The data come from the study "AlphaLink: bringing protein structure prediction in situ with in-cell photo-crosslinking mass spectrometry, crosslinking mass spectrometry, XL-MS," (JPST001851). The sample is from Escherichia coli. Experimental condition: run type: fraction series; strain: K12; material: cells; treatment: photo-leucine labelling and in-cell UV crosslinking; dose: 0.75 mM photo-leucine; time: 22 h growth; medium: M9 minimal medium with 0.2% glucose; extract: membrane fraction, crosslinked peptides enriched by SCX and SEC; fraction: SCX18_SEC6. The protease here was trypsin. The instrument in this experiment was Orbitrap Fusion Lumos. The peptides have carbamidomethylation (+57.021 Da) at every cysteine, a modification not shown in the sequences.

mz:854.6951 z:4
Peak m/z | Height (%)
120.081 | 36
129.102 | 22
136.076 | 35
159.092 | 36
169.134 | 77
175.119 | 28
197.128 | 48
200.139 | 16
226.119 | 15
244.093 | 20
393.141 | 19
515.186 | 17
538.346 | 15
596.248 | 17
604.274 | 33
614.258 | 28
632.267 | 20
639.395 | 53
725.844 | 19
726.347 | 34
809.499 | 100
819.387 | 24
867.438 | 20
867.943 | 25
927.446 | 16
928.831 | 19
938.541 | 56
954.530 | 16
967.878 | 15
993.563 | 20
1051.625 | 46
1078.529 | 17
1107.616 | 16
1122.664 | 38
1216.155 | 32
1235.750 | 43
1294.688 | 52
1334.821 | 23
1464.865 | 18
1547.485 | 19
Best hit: VGDSSWPVSASEDLGAGTHVEVIAIEGITLHIR [fairly high]
Modifications: none
Calculated monoisotopic mass: 3414.7419 Da
Mass error: +2.7 ppm
Intensity explained: 64%
Cleavages seen: 13 of 32
Species: Escherichia coli
Peak identities: 175.119 (y1+), 538.346 (y4+), 639.395 (y5+), 809.499 (y7+), 938.541 (y8+), 1051.625 (y9+), 1122.664 (y10+), 1235.750 (y11+), 1334.821 (y12+), 993.563 (y19++), 1107.616 (y21++), 1294.688 (y25++), 928.831 (y27+++), 632.267 (b6+), 614.258 (b6-H2O+), 129.102 (a2+), 604.274 (a6+), 169.134 (internal-PV-CO), 197.128 (internal-PV), 159.092 (immonium W)